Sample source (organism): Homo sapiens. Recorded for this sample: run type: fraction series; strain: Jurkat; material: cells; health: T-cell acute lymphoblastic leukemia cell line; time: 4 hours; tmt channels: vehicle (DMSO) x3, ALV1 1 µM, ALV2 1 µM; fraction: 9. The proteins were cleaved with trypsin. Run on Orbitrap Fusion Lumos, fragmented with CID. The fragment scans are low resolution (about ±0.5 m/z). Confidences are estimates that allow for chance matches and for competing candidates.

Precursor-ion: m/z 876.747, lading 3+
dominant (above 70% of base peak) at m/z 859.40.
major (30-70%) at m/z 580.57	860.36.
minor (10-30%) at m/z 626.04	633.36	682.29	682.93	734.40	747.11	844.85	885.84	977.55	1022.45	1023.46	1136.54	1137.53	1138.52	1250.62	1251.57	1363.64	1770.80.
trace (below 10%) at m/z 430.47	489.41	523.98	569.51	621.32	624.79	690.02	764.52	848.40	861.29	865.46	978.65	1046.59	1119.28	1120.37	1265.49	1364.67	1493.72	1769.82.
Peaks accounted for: 859.40 -> y7; 430.47 -> y7²⁺; 1022.45 -> y8; 1136.54 -> y9; 1265.49 -> y10; 690.02 -> y11²⁺; 621.32 -> b3; 734.40 -> b4; 848.40 -> b5; 977.55 -> b6; 1137.53 -> b7; 569.51 -> b7²⁺; 1250.62 -> b8; 626.04 -> b8²⁺; 1363.64 -> b9; 682.29 -> b9²⁺; 747.11 -> b10²⁺; 1769.82 -> b12; 885.84 -> b12²⁺; 633.36 -> y5 or y10²⁺; 860.36 -> y7 iso1; 978.65 -> b6 iso1; 1023.46 -> y8 iso1; 1138.52 -> b7 iso1; 1251.57 -> b8 iso1; 1364.67 -> b9 iso1
Possible identities:
1. [+229.1629]-YLDINEC[+57.0215]ILENYPEC[+57.0215]SNPR: 0.99
PTMs: a TMT 6/10/11-plex tag on the N-terminus, carbamidomethylation on C7 and carbamidomethylation on C15
Molecular formula: C110[13C]4H175N28[15N]O38S2
Bonds covered: 10 of 18
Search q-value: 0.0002
Taxon: Homo sapiens